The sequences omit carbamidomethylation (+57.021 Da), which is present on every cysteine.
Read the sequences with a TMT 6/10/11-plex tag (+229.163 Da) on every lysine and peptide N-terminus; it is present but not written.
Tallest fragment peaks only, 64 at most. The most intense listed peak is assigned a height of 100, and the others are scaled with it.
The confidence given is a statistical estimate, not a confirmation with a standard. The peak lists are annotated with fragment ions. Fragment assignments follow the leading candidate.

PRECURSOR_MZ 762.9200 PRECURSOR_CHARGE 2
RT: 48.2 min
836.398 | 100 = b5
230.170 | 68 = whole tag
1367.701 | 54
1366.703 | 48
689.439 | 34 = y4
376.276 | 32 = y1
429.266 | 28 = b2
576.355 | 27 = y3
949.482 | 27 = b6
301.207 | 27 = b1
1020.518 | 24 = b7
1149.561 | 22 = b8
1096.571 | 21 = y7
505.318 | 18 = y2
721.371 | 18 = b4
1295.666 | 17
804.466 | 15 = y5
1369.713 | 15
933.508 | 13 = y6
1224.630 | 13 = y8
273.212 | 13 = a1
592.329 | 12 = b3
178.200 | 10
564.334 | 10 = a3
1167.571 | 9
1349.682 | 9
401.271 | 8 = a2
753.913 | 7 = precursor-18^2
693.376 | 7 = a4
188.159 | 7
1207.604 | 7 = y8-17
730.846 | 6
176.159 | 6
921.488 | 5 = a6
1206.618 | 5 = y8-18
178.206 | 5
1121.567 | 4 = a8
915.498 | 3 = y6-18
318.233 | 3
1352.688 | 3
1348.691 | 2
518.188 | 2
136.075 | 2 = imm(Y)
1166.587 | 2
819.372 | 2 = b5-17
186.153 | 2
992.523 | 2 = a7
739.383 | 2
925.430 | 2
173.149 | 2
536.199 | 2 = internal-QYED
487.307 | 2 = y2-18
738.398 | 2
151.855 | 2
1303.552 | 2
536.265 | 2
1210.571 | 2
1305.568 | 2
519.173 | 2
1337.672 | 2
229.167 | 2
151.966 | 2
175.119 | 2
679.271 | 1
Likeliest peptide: AQYEDIAQ(deam)K
Assignment confidence: 99%
Mods: deamidation on Q8
Molecular formula: C62[13C]8H111N13[15N]2O22
Calculated mass: 1523.8237 Da
Precursor mass error: +1.1 ppm
Share of listed intensity explained: 72%
Stretches of unproven order: none

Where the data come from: Species: Mus musculus. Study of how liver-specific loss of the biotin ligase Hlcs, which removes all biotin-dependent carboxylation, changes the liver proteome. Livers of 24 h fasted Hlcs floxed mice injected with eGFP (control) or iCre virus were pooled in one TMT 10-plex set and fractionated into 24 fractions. Recorded for this sample: run type: fraction series; material: liver; genotype: Hlcs floxed; time: 24 h fasted; tmt mix: eGFP-injected control and iCre-injected Hlcs liver knockout; fraction: 19. Proteolysis: trypsin. The measurements used Orbitrap Fusion Lumos as the mass spectrometer and HCD for fragmentation.